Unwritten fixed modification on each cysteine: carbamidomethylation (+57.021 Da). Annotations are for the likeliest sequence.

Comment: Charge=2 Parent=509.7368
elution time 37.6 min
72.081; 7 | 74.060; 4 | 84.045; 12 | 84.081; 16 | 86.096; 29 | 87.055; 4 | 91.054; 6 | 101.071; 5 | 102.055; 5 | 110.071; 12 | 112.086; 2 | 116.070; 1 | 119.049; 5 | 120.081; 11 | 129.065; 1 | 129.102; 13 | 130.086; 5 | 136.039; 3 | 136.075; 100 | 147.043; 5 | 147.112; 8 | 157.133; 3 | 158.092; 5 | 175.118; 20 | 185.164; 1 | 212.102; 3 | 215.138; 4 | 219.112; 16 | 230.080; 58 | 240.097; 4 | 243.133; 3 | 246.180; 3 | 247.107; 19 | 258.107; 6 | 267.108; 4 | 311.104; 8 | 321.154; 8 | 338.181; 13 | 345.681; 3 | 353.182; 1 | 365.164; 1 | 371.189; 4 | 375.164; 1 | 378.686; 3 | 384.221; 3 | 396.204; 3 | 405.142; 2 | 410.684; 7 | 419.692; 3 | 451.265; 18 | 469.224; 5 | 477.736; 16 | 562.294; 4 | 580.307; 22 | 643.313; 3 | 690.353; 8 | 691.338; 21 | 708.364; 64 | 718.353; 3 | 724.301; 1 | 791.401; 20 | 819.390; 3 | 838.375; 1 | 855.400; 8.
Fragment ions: immonium Y (136.075), y5 (708.364), immonium L/I (86.096), y4 (580.307), y5-NH3 (691.338), y1 (175.118), y6-CH4SO (791.401), b2-CH4SO (247.107), y3 (451.265), prec-CH4SO++ (477.736), y2 (338.181), immonium E-H2O (84.045), b2 (311.104), y5-H2O (690.353), y2-NH3 (321.154), y6 (855.400), int(QE) (258.107), y1-NH3 (158.092), immonium Q (101.071), immonium E (102.055), int(QE-H2O) (240.097), y4-H2O (562.294), int(EI-CO) (215.138), int(QEI) (371.189), y5-H2O++ (345.681), y6-NH3++ (419.692), int(EI) (243.133), immonium R-NH3 (112.086), int(M[+15.9949]QE) (405.142), int(QEI-H2O) (353.182), b3-CH4SO (375.164), y6-NH3 (838.375)
Proposed sequence: YM[+15.9949]QEIYR
Confidence: near certain
Lower-ranked matches: nothing close
Modified residues: oxidation on M2
Chemical formula: C45H67N11O14S
Calculated monoisotopic mass: 1017.4590 Da
Precursor error: +0.1 ppm
Share of listed intensity explained: 66%
Backbone bonds with an ion: 6 of 6
Neutral mass: 1017.459 Da
Residues whose order the peaks leave open: none

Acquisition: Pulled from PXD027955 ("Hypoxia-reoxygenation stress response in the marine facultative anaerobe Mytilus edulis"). The material is from Mytilus edulis. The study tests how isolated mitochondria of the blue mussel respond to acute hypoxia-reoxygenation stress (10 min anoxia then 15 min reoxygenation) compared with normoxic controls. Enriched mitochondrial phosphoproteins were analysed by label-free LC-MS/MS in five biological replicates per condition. Conditions of this sample: material: digestive gland mitochondria; extract: phosphoprotein enrichment; treatment: hypoxia-reoxygenation (10 min anoxia, 15 min reoxygenation). Protease for the digest: trypsin. Data were collected on Q Exactive.